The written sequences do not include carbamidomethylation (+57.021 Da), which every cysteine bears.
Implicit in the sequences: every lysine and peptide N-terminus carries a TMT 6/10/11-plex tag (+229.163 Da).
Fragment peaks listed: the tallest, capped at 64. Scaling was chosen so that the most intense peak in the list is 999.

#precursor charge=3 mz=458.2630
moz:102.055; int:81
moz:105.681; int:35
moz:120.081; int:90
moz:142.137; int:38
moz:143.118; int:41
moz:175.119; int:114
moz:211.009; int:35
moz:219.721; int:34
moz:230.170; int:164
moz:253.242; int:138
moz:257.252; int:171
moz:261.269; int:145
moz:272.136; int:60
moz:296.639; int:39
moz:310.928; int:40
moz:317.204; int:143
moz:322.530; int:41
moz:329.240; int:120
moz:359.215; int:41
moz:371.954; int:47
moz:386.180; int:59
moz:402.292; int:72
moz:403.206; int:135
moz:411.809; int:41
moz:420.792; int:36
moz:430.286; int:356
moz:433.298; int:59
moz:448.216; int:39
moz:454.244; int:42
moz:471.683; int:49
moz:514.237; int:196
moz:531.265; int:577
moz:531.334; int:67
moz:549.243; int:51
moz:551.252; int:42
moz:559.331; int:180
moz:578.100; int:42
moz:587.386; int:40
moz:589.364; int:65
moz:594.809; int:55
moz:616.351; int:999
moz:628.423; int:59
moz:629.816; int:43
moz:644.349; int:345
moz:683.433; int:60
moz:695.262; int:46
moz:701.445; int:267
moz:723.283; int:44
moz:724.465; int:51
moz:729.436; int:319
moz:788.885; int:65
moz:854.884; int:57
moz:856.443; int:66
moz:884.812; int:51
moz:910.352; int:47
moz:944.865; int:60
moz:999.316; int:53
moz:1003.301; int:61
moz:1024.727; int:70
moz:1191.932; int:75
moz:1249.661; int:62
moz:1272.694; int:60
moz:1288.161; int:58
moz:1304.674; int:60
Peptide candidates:
1. SLEGLLQNNR (prob. 99%)
Modified residues: only the fixed ones | Theoretical neutral mass: 1371.7673 Da | Error: -0.1 ppm | Backbone bonds with an ion: 8 of 9 | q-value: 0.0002 | Organism: Mytilus galloprovincialis | Order not fixed by the main ion series: none
Assignments: immonium E at 102.055 | y(1) at 175.119 | whole tag at 230.170 | y(2)-NH3 at 272.136 | b(1) at 317.204 | y(3)-NH3 at 386.180 | a(2) at 402.292 | y(3) at 403.206 | b(2) at 430.286 | y(4)-NH3 at 514.237 | y(4) at 531.265 | a(3) at 531.334 | b(3) at 559.331 | b(4) at 616.351 | y(5) at 644.349 | a(5) at 701.445 | b(5) at 729.436

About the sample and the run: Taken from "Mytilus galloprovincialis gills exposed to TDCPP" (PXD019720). The material is from Mytilus galloprovincialis. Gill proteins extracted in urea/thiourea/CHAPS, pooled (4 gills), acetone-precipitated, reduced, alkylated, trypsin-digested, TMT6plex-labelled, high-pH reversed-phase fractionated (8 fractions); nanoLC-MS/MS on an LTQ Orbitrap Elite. Sample details: run type: fraction series; material: gills; mixed conditions: control, solvent control (acetone) and TDCPP 10 µg/L at 7 and 28 days; extract: high pH reversed-phase peptide fraction; fraction: fraction 6. Protease used: trypsin. Analysis was carried out on LTQ Orbitrap Elite.